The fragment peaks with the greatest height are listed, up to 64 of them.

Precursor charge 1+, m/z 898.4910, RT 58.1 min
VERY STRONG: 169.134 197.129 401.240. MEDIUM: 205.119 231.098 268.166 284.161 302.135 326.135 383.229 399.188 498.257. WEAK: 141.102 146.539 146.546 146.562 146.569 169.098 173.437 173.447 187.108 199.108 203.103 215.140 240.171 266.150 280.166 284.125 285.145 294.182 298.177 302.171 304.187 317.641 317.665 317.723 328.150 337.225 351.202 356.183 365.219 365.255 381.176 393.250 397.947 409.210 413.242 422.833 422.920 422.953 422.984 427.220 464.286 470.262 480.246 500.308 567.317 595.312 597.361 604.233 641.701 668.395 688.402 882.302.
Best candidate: TEAPVPVSV (confidence 99%)
Modifications: none
Formula: C40H67N9O14
Intensity explained: 82%
Cleavages seen: 6 of 8
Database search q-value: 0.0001
Residues the ladder does not order: T1-E2, S8-V9
Assigned peaks: {"y2 +SV": 205.119, "y3 +V": 304.187, "y4 +P": 401.240, "y5 +V": 500.308, "y6 +P": 597.361, "y7 +A": 668.395, "b2 +TE": 231.098, "b3 +A": 302.135, "b4 +P": 399.188, "b5 +V": 498.257, "b6 +P": 595.312, "y2-H2O": 187.108, "y4-H2O": 383.229, "b4-H2O": 381.176, "b5-H2O": 480.246, "a2": 203.103, "a5": 470.262, "a6": 567.317, "internal AP-CO": 141.102, "internal AP": 169.098, "internal PV-CO": 169.134, "internal PV": 197.129, "internal PVS-H2O": 266.150, "internal APV": 268.166, "internal PVS": 284.161, "internal PVP": 294.182, "internal APVP": 365.219, "internal PVPV": 393.250}

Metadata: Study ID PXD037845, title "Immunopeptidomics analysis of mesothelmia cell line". The sample under study is from Homo sapiens. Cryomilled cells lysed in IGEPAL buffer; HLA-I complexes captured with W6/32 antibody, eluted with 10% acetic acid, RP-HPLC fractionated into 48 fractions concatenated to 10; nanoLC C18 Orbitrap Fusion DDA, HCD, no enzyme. No protease was added before measurement. The mass spectrometer used for acquisition was Orbitrap Fusion.